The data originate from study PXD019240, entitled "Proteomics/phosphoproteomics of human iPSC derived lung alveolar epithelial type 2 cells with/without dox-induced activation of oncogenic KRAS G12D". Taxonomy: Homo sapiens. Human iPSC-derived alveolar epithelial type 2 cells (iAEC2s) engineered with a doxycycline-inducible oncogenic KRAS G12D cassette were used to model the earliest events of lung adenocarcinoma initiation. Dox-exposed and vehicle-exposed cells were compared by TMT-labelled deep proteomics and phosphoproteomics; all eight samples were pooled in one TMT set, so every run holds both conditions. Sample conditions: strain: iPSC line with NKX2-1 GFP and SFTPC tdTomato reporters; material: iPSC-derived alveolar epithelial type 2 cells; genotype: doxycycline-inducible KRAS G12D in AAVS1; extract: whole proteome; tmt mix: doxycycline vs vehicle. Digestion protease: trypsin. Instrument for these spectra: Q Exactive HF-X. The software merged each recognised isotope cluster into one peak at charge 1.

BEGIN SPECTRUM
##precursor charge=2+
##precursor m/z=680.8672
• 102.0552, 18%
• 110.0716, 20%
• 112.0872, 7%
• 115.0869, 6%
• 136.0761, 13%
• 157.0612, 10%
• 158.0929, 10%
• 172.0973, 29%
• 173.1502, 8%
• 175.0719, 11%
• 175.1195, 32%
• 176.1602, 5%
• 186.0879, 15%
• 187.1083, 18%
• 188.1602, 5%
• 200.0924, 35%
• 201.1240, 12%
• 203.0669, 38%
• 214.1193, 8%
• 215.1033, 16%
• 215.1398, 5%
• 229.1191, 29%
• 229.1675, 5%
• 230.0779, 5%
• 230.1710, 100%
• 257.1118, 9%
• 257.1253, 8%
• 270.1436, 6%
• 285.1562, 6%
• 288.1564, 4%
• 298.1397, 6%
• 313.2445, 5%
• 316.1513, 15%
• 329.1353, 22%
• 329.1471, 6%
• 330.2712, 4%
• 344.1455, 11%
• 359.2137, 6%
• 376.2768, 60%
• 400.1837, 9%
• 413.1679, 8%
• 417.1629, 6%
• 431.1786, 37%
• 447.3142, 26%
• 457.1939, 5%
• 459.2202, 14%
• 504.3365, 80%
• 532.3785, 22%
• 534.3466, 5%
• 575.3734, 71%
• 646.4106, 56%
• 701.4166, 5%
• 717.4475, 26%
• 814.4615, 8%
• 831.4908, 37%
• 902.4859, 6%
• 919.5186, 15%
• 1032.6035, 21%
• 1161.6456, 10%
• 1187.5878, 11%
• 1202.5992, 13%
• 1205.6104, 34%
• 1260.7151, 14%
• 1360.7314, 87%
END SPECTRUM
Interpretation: SDIDVNAAAGAK[TMT6plex]
Confidence in the match: 99%
PTMs: a TMT 6/10/11-plex tag on K12 | Chemical formula: C54[13C]4H98N15[15N]O21 | Calculated monoisotopic mass: 1359.7197 Da | Backbone bonds with an ion: 10 of 11 | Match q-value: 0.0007 | From protein: CLIP-associating protein 2 (CLASP2, O75122) | Position in protein: 370-381 | Order not shown by the fragments: S1-D2
Peak assignments:
a2 175.0719
b2 203.0669
internal AAA 214.1193
tag ion 230.1710
internal NAA 257.1253
internal VNA 285.1562
a3 288.1564
b3-H2O 298.1397
b3 316.1513
internal DVN 329.1471
internal DID 344.1455
y1 376.2768
internal DVNA 400.1837
b4-H2O 413.1679
b4 431.1786
y2 447.3142
y3 504.3365
y4 575.3734
y5 646.4106
y6 717.4475
y7-NH3 814.4615
y7 831.4908
prec 1360.7314